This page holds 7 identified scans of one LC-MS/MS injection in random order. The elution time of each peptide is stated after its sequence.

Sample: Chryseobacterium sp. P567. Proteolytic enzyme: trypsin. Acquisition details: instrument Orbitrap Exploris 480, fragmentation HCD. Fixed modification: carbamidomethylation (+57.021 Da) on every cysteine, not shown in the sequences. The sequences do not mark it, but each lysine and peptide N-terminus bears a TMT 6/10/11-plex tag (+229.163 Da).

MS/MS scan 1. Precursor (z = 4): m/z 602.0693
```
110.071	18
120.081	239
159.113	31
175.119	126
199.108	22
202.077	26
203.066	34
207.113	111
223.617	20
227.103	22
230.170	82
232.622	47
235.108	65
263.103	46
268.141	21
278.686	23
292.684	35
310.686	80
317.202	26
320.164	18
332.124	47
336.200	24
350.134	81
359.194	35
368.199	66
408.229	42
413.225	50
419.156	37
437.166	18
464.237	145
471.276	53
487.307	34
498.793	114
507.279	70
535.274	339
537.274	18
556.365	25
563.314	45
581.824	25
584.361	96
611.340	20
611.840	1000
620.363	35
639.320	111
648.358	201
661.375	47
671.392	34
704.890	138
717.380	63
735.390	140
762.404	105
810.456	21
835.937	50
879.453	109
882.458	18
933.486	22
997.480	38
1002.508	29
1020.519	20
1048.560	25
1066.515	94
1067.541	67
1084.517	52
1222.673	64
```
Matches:
1) SM[Oxidation]AISFDSVPEKPETHR (prob. 0.99)
Peak labels: 611.84 is y8 2+, 535.27 is b3, 120.08 is immonium F, 648.36 is b4, 464.24 is b2, 735.39 is b5, 704.89 is y10 2+, 175.12 is y1, 498.79 is y6 2+, 207.11 is SF-CO internal, 639.32 is y5, 879.45 is y13 2+, 762.40 is y11 2+, 584.36 is b4-CH4SO, 1066.52 is b8-H2O, 230.17 is intact tag, 350.13 is SFD internal, 507.28 is a3, 235.11 is SF internal, 1222.67 is y8, 717.38 is b5-H2O, 471.28 is b3-CH4SO, 1084.52 is b8, 835.94 is y12 2+, 413.23 is y3, 661.38 is y9 2+, 332.12 is SFD-H2O internal, 263.10 is FD internal, 563.31 is y7 2+, 408.23 is y8 3+, 997.48 is b7, 620.36 is a4, 671.39 is b5-CH4SO, 487.31 is EK internal, 203.07 is DS internal, 317.20 is b1, 199.11 is PE-CO internal, 933.49 is b7-CH4SO, 227.10 is PE internal, 810.46 is PEKPE internal, 1020.52 is b8-CH4SO, 320.16 is y5 2+, 110.07 is immonium H, 882.46 is b6, 437.17 is SFDS internal
tR = 27.1 min

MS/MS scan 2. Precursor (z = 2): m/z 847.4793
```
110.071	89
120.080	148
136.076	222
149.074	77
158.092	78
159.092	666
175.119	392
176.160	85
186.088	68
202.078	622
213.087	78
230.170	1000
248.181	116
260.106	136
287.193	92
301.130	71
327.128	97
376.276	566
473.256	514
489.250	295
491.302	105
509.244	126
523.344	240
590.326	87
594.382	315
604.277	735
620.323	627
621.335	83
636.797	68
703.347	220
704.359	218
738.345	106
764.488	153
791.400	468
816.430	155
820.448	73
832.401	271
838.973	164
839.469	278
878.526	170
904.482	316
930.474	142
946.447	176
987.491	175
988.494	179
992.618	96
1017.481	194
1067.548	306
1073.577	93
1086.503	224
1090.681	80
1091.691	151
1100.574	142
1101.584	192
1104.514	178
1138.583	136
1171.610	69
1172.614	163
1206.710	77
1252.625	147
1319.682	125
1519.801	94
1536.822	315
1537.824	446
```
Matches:
1) GSDDVLNGIAFK (prob. 0.99)
Peak labels: 230.17 is intact tag, 604.28 is b4, 376.28 is y1, 594.38 is y3, 489.25 is b3, 839.47 is prec-NH3 2+ 13C, 523.34 is y2, 703.35 is b5, 1101.58 is b9 13C, 988.49 is b8 13C, 987.49 is b8, 878.53 is y6, 838.97 is prec-NH3 2+, 816.43 is b6, 764.49 is y5, 120.08 is immonium F, 1100.57 is b9, 930.47 is b7, 287.19 is b1, 1090.68 is y8, 1171.61 is b10
tR = 37.0 min

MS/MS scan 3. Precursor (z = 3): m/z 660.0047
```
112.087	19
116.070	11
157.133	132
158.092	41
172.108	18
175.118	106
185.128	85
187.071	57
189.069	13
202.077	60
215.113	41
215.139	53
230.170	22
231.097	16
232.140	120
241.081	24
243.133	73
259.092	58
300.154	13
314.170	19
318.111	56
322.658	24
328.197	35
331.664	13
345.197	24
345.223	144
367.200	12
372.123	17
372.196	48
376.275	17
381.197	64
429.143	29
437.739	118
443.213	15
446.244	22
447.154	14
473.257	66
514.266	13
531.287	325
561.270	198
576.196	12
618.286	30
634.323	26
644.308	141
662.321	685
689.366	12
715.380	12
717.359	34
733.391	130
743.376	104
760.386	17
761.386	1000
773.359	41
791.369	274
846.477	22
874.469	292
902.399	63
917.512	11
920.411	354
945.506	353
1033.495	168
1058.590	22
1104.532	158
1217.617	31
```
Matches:
1) DTDTVIAIEEMGEIGR (prob. 0.99)
Peak labels: 761.39 is b5, 662.32 is b4, 920.41 is y8, 945.51 is b7, 531.29 is y5, 874.47 is b6, 791.37 is y7, 561.27 is b3, 1033.50 is y9, 1104.53 is y10, 345.22 is y3, 644.31 is b4-H2O, 157.13 is IA-CO internal, 733.39 is a5, 232.14 is y2, 175.12 is y1, 743.38 is b5-H2O, 185.13 is IA internal, 243.13 is IE internal, 902.40 is y8-H2O, 259.09 is EE internal, 187.07 is GE internal, 318.11 is EMG internal, 215.14 is IE-CO internal, 773.36 is y7-H2O, 158.09 is y1-NH3, 215.11 is y2-NH3, 328.20 is y3-NH3, 1217.62 is y11, 634.32 is a4, 241.08 is EE-H2O internal, 345.20 is b1, 230.17 is intact tag, 846.48 is a6, 446.24 is b2, 1058.59 is b8, 314.17 is AIE internal, 112.09 is immonium R-NH3, 231.10 is EE-CO internal, 443.21 is AIEE internal, 447.15 is EEMG internal, 331.66 is y6 2+, 300.15 is GEI internal, 514.27 is y5-NH3, 189.07 is MG internal, 917.51 is a7
tR = 40.4 min

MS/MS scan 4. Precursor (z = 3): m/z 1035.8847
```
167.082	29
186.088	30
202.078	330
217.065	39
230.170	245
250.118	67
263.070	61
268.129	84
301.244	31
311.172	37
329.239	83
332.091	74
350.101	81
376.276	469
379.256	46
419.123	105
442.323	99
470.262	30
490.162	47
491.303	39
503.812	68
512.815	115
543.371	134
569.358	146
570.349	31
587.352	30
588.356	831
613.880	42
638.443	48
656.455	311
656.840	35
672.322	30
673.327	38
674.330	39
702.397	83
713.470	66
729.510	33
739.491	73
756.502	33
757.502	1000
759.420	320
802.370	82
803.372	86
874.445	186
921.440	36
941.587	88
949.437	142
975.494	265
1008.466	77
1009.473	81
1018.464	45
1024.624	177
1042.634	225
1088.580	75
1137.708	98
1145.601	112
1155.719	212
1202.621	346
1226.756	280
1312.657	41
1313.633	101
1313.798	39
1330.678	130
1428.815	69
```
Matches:
1) VITLTPSTIASDM[Oxidation]SIQGGLTDGNPDK (prob. 0.99)
Peak labels: 757.50 is b5, 588.36 is y3, 376.28 is y1, 1202.62 is y10, 759.42 is y5, 656.46 is b4, 1226.76 is b10, 975.49 is y7, 230.17 is intact tag, 1042.63 is b8, 1155.72 is b9, 874.45 is y6, 1024.62 is b8-H2O, 543.37 is b3, 1330.68 is y11, 1145.60 is y9, 442.32 is b2, 1137.71 is b9-H2O, 941.59 is b7, 702.40 is y4, 329.24 is b1, 350.10 is SDM[Oxidation] internal, 1088.58 is y8, 332.09 is SDM[Oxidation]-H2O internal, 739.49 is b5-H2O, 1428.82 is b12, 263.07 is DM[Oxidation] internal, 638.44 is b4-H2O, 1313.80 is b11, 491.30 is y2, 656.84 is y11-H2O 2+, 729.51 is a5, 570.35 is y3-H2O, 301.24 is a1, 186.09 is QG internal, 470.26 is PSTIA internal
tR = 38.9 min

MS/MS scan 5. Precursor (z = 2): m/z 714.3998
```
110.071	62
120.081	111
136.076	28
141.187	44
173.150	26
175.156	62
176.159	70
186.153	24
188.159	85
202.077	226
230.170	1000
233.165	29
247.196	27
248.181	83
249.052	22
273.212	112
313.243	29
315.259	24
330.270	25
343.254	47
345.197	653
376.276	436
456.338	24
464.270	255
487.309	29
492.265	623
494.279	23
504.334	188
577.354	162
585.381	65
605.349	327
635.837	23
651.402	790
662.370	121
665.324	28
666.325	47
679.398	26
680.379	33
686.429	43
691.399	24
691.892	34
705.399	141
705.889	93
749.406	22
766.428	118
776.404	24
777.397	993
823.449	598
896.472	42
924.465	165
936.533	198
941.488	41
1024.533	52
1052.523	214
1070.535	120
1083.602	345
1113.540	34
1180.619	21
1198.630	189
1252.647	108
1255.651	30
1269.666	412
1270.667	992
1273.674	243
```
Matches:
1) DFIGDFQK (prob. 0.99)
Peak labels: 230.17 is intact tag, 777.40 is b5, 651.40 is y3, 345.20 is b1, 492.27 is b2, 823.45 is y5, 376.28 is y1, 1083.60 is y7, 605.35 is b3, 464.27 is a2, 1052.52 is b7, 936.53 is y6, 504.33 is y2, 924.47 is b6, 577.35 is a3, 705.40 is prec-H2O 2+, 662.37 is b4, 766.43 is y4, 120.08 is immonium F, 705.89 is prec-NH3 2+, 1024.53 is a7, 896.47 is a6, 487.31 is y2-NH3, 749.41 is y4-NH3
tR = 34.8 min

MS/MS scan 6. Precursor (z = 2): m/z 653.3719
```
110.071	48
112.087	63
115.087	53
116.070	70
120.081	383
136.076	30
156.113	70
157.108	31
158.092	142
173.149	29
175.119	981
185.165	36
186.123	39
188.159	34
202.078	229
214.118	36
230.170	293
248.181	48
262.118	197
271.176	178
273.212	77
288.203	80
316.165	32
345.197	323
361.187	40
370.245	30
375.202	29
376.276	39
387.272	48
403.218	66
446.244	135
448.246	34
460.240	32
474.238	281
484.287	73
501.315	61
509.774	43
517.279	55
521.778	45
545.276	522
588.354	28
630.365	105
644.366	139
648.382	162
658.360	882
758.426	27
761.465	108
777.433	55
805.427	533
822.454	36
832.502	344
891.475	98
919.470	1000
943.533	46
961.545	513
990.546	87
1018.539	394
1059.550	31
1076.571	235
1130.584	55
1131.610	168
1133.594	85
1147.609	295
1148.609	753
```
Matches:
1) DEAIFNVLR (prob. 0.99)
Peak labels: 919.47 is b6, 175.12 is y1, 658.36 is b4, 805.43 is b5, 545.28 is b3, 961.55 is y8, 1018.54 is b7, 120.08 is immonium F, 832.50 is y7, 345.20 is b1, 230.17 is intact tag, 474.24 is b2, 262.12 is FN internal, 271.18 is y2-NH3, 648.38 is y5, 158.09 is y1-NH3, 644.37 is prec-H2O 2+, 446.24 is a2, 761.47 is y6, 630.37 is a4, 891.48 is a6, 990.55 is a7, 288.20 is y2, 484.29 is y4-NH3, 112.09 is immonium R-NH3, 501.32 is y4, 517.28 is a3, 777.43 is a5, 387.27 is y3, 943.53 is y8-H2O, 361.19 is FNV internal, 186.12 is NV-CO internal, 214.12 is NV internal, 157.11 is y1-H2O, 370.25 is y3-NH3, 375.20 is IFN internal
tR = 37.7 min

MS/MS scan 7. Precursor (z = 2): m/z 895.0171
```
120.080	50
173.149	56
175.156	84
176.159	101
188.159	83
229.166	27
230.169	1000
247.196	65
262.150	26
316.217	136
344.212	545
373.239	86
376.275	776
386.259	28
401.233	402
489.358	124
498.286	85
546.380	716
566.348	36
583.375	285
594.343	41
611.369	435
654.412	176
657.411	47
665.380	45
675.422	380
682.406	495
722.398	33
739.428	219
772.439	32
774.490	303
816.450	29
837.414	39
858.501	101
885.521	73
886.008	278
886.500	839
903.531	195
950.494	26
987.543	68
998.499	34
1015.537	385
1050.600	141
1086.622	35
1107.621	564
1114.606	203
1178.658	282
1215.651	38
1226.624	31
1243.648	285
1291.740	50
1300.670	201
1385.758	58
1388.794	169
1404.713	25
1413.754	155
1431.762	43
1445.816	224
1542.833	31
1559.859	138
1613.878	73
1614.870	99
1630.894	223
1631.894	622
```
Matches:
1) NGPLAGFEVEGIK (prob. 0.99)
Peak labels: 230.17 is intact tag, 886.50 is b7, 376.28 is y1, 546.38 is y3, 1107.62 is y8, 344.21 is b1, 682.41 is b5, 611.37 is b4, 401.23 is b2, 1015.54 is b8, 675.42 is y4, 774.49 is y5, 583.38 is a4, 1243.65 is b10, 1178.66 is y9, 886.01 is prec-H2O 2+, 1445.82 is y12, 739.43 is b6, 1114.61 is b9, 1300.67 is b11, 903.53 is y6, 654.41 is a5, 1388.79 is y11, 1413.75 is b12, 1050.60 is y7, 316.22 is a1, 489.36 is y2, 858.50 is a7, 373.24 is a2, 498.29 is b3, 885.52 is y6-H2O, 987.54 is a8, 1385.76 is a12, 120.08 is immonium F, 1291.74 is y10, 657.41 is y4-H2O, 665.38 is b5-NH3, 594.34 is b4-NH3, 1215.65 is a10, 722.40 is b6-NH3, 1226.62 is b10-NH3
tR = 38.4 min